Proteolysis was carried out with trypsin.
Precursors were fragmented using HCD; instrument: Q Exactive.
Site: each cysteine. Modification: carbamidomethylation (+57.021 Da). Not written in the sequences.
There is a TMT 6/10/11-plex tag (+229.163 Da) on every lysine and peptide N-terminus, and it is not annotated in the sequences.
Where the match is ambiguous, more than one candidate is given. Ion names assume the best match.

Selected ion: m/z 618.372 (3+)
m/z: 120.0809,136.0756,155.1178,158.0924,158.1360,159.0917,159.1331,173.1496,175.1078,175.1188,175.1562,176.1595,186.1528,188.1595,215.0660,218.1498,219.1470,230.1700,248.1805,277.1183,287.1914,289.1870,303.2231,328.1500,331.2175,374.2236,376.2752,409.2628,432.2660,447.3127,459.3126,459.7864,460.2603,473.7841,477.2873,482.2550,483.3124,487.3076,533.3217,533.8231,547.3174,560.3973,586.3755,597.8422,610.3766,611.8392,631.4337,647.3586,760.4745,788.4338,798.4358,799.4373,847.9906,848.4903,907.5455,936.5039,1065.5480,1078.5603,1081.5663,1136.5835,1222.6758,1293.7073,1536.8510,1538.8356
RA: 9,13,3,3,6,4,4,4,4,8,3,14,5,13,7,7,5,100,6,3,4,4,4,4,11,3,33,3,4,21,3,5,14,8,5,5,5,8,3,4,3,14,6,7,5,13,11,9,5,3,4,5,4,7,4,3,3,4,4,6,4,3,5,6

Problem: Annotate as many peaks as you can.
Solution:
mz,ion
376.2752,y1 +K
447.3127,y2 +A
560.3973,y3 +L
631.4337,y4 +A
760.4745,y5 +E
907.5455,y6 +F
331.2175,b1 +T
460.2603,b2 +E
409.2628,b3++ +K
473.7841,b4++ +E
547.3174,b5++ +F
1222.6758,b6 +E
611.8392,b6++
1293.7073,b7 +A
647.3586,b7++
303.2231,a1
432.2660,a2
120.0809,Imm-F
230.1700,cleaved tag

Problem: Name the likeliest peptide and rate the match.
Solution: TEKEFEALAK (almost certain, 99%)

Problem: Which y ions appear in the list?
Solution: y1, y2, y3, y4, y5 and y6.

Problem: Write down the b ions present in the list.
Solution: b1, b2, b3, b4, b5, b6 and b7.

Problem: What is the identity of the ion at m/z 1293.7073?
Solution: The signal at m/z 1293.7073 is annotated b7: the first 7 residues (TEKEFEA), charge 1+.

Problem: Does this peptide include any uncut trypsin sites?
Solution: Uncut after K3; total 1.